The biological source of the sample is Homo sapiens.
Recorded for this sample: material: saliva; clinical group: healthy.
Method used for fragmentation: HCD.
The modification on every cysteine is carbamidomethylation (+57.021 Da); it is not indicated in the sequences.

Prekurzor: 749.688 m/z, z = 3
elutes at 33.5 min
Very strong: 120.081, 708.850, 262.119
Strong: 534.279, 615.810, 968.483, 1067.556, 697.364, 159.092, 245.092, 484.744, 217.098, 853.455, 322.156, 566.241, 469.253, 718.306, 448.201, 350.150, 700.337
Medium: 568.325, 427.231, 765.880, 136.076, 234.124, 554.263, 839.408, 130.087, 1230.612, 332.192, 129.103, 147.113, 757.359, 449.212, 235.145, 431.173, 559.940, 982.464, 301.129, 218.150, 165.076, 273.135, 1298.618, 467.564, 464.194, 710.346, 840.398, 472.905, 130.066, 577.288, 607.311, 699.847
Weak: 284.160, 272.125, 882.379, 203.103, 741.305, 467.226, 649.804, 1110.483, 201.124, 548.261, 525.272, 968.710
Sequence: DPEVQFNWYVDGVEVHNAK picked at isotope +1
Confidence in the match: 0.85
Also possible: -
Modifications: none; Formula: C102H144N26O32; Monoisotopic mass: 2245.0440 Da; Explained intensity: 78%; Neutral mass: 2246.042 Da (M+1 peak); Order not fixed by the main ion series: D1-Q5, F6-N7, G12-V13
Explained peaks: 120.081 = Imm-F, 129.103 = y1-H2O+, 130.087 = y1-NH3+, 136.076 = Imm-Y, 147.113 = y1+, 159.092 = Imm-W, 201.124 = y2-NH3+, 218.150 = y2+, 234.124 = FN-CO internal, 262.119 = FN internal, 272.125 = VDG internal, 273.135 = NW-CO internal, 301.129 = NW internal, 322.156 = WY-CO internal, 332.192 = y3+, 350.150 = WY internal, 427.231 = y8++, 448.201 = FNW internal, 464.194 = NWY internal, 469.253 = y4+, 484.744 = y9++, 525.272 = y10-H2O++, 534.279 = y10++, 568.325 = y5+, 615.810 = y11++, 697.364 = y6+, 699.847 = y12-H2O++, 700.337 = y12-NH3++, 708.850 = y12++, 757.359 = y13-NH3++, 839.408 = y14++, 853.455 = y8+, 968.483 = y9+, 1067.556 = y10+, 1230.612 = y11+